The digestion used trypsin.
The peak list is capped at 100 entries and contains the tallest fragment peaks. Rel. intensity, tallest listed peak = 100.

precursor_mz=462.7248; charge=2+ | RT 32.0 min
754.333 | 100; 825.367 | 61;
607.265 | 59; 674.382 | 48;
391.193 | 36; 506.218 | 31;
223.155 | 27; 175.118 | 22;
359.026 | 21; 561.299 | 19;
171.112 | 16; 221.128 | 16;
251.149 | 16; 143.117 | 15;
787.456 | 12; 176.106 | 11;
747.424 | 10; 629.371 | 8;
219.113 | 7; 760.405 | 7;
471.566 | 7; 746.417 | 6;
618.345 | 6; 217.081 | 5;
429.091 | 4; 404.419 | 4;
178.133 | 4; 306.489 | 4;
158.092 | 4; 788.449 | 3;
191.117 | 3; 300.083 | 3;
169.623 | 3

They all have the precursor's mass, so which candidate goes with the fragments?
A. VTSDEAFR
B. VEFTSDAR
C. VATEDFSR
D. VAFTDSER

Choice D, VAFTDSER. Number of matched b and y ions: 2 for A, 2 for B, 4 for C and 7 for D.

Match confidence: confident
Peak labels:
a2: 143.12
y1-NH3: 158.09
b2: 171.11
y1: 175.12
int. AF-CO: 191.12
int. TD: 217.08
int. AF: 219.11
y3: 391.19
y4: 506.22
y5: 607.27
y6: 754.33
y7: 825.37